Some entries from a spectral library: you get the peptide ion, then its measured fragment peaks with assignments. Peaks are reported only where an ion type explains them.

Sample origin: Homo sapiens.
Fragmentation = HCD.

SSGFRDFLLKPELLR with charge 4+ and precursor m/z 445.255
(627.382, 100) "y5"
(147.076, 28) "a2"
(314.194, 25) "y5 2+"
(535.649, 16) "y13 3+ 13C"
(102.055, 16) "imm(E)"
(535.316, 14) "y13 3+"
(175.071, 11) "b2"
(401.286, 10) "y3"
(530.329, 10) "y4"
(755.478, 10) "y6"
(564.327, 10) "y14 3+"
(175.119, 8) "y1"
(120.081, 7) "imm(F)"
(378.241, 6) "y6 2+"
(227.102, 5) "PE internal"
(242.186, 5) "LK internal"
(868.560, 5) "y7"
(340.187, 4) "PEL internal"
(476.227, 3) "GFRD internal"
(199.108, 3) "PE-CO internal"
(610.358, 3) "y5-NH3"
(157.061, 3) "b2-H2O"
(516.642, 3) "y12 3+ 13C"
(288.202, 2) "y2"
(516.308, 2) "y12 3+"
(214.082, 2) "b3-H2O"
(158.092, 2) "y1-NH3"
(369.731, 1) "y6-NH3 2+"
(512.318, 1) "y4-H2O"
(271.177, 1) "y2-NH3"
(440.753, 1) "prec-H2O 4+"
(564.862, 1) "y9 2+"
(434.785, 1) "y7 2+"
(453.269, 1) "PELL internal"
(361.199, 1) "GFR internal"
(491.329, 1) "y8 2+"
Confidence: very high, 99%

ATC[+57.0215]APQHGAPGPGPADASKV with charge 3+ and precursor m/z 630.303
(995.515, 100) "y11"
(145.097, 63) "a2"
(491.236, 57) "PQHGA internal"
(344.183, 43) "y7 2+"
(133.043, 41) "imm(C(cam))"
(315.112, 38) "b3-H2O"
(744.386, 38) "y8"
(173.092, 37) "b2"
(687.367, 36) "y7"
(894.389, 35) "b9"
(246.181, 34) "y2"
(898.462, 31) "y10"
(841.443, 30) "y9"
(421.224, 29) "y9 2+"
(333.213, 26) "y3"
(438.197, 26) "PGPAD internal"
(823.350, 24) "b8"
(743.373, 23) "y16 2+"
(155.082, 22) "b2-H2O"
(1123.574, 21) "y13"
(404.249, 21) "y4"
(309.156, 20) "PGPG internal"
(333.122, 19) "b3"
(876.378, 19) "b9-H2O"
(420.200, 18) "PQHG internal"
(226.119, 17) "GAP internal"
(498.260, 16) "y11 2+"
(1048.463, 16) "b11"
(266.125, 16) "HGA internal"
(315.203, 14) "y3-H2O"
(519.277, 13) "y5"
(866.397, 12) "a9"
(363.178, 12) "PQH internal"
(442.193, 11) "PADAS internal"
(412.182, 11) "b8 2+"
(355.162, 10) "PADA internal"
(284.124, 10) "PAD internal"
(404.161, 10) "b4"
(1030.455, 10) "b11-H2O"
Confidence: very high, 99%